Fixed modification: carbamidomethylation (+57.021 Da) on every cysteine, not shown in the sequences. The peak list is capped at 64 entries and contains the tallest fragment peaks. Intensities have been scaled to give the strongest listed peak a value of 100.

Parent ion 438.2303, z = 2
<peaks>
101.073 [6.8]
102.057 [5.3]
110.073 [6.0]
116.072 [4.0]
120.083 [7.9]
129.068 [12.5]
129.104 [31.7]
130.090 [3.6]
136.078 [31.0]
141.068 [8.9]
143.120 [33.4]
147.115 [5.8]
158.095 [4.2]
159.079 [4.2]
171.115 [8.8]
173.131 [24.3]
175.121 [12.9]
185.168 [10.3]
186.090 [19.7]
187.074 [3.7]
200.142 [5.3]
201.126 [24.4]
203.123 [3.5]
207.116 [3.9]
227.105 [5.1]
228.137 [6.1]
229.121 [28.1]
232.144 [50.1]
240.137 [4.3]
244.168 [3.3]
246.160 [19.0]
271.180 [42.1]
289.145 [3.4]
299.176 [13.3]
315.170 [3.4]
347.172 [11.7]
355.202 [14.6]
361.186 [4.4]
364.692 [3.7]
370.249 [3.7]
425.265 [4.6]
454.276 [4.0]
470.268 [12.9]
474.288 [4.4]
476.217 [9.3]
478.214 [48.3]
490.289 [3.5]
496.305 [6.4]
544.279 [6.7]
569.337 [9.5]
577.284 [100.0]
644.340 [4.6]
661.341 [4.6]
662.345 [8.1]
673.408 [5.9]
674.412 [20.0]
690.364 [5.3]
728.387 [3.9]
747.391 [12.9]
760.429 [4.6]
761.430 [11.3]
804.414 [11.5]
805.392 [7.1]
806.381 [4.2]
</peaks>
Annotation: 175.121 is y(1), 232.144 is y(2), 347.172 is y(3), 478.214 is y(4), 577.284 is y(5), 289.145 is y(5)++, 690.364 is y(6), 747.391 is y(7), 804.414 is y(8), 129.068 is b(2), 186.090 is b(3), 299.176 is b(4), 101.073 is a(2), 158.095 is a(3), 271.180 is a(4), 228.137 is int(GGI)
Match: AGGIVMDGR (prob. 0.99)
Modified residues: none
Theoretical neutral mass: 874.4331 Da
Precursor mass error: +14.8 ppm
Backbone bonds with an ion: 8 of 8
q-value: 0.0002
From protein: Cytidylate kinase (cmk, A0AAW9K8D0)
Protein positions: 123-131
Species: Carnobacterium maltaromaticum
Precursor neutral mass: 874.446 Da
Order taken from the database: none

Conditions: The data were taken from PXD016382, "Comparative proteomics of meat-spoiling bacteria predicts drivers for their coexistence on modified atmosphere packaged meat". Sample conditions: material: bacterial cells; medium: meat simulation medium; time: exponential growth phase. Protease used: trypsin. MS2 spectra: HCD, acquired on Q Exactive HF-X.